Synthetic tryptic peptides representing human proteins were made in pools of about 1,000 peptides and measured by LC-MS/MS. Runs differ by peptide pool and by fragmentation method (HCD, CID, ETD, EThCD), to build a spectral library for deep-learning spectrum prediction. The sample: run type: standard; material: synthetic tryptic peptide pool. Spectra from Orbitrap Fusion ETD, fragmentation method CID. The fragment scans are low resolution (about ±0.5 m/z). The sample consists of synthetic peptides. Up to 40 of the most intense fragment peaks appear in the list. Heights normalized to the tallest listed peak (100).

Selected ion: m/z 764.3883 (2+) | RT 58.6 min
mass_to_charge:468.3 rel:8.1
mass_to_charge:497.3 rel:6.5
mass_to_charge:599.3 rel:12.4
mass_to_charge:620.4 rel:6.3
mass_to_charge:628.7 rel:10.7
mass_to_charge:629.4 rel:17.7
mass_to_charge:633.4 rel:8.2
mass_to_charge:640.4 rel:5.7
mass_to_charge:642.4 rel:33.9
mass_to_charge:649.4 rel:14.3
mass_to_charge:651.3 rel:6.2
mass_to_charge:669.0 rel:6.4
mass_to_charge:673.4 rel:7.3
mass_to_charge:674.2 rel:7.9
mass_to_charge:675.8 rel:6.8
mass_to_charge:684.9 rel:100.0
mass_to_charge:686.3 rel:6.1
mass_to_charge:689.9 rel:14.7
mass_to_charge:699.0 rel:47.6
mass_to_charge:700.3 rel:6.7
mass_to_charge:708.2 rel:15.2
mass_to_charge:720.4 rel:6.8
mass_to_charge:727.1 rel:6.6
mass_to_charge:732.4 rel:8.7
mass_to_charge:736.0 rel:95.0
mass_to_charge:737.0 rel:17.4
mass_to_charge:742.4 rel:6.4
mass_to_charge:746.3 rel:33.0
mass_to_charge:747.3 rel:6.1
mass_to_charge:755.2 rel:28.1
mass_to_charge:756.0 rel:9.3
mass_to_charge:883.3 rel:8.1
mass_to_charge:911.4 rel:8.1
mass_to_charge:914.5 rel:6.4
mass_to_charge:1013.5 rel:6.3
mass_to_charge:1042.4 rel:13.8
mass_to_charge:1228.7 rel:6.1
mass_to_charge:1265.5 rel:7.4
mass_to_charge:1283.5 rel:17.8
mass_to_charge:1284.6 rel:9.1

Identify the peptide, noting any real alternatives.
EAVSVMDSLVHDIL
Confidence: 99%

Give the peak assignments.
468.3 is b5-H2O | 497.3 is y4 | 599.3 is b6-H2O | 642.4 is b12(2+) | 699.0 is b13(2+) | 732.4 is b7 | 755.2 is precursor-H2O(2+) | 911.4 is y8 | 914.5 is b9-H2O | 1013.5 is b10-H2O | 1042.4 is y9 | 1228.7 is y11 | 1265.5 is b12-H2O | 1283.5 is b12 | 1284.6 is b12 iso1

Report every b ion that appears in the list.
b7, b12 and b13.

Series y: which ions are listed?
y4, y8, y9 and y11.

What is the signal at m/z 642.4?
Assignment for m/z 642.4: b12(2+), i.e. the first 12 residues (EAVSVMDSLVHD), charge 2+.